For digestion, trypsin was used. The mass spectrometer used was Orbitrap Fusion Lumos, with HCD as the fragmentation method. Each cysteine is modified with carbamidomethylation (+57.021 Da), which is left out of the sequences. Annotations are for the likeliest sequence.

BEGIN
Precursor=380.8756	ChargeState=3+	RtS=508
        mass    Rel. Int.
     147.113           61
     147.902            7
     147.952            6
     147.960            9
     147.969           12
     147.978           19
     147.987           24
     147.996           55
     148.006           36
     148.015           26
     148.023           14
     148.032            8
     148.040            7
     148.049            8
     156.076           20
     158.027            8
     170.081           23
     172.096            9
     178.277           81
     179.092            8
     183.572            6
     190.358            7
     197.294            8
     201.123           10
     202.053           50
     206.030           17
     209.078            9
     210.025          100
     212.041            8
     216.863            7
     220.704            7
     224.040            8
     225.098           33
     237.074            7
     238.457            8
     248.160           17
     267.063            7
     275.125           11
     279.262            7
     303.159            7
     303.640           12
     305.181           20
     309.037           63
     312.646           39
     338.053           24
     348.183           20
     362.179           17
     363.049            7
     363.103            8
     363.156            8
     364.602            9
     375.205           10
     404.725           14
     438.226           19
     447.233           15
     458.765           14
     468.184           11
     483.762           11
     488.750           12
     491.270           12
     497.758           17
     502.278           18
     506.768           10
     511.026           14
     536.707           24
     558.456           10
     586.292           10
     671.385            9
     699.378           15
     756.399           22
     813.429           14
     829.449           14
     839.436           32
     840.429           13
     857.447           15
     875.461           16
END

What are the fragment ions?
ion	m/z
y1	147.113
y4-NH3 2+	201.123
b2	225.098
y2	248.160
b5-H2O 2+	303.640
y3	305.181
b5 2+	312.646
b6 2+	362.179
b8-H2O 2+	438.226
b8 2+	447.233
y8 2+	458.765
b4	468.184
b9-H2O 2+	488.750
b9 2+	497.758
y9 2+	502.278

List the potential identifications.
{"HSQDRVIGTK": "99%"}

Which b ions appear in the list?
b2, b4, b5, b6, b8 and b9.

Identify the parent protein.
DDB1- and CUL4-associated factor 1 (DCAF1, Q9Y4B6, Homo sapiens), residues 1187 to 1196 (other genes whose proteins hold it: 1).

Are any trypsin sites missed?
1: after R5.

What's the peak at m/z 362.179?
Ion b6 2+ is the peak at m/z 362.179: the first 6 residues (HSQDRV), charge 2+.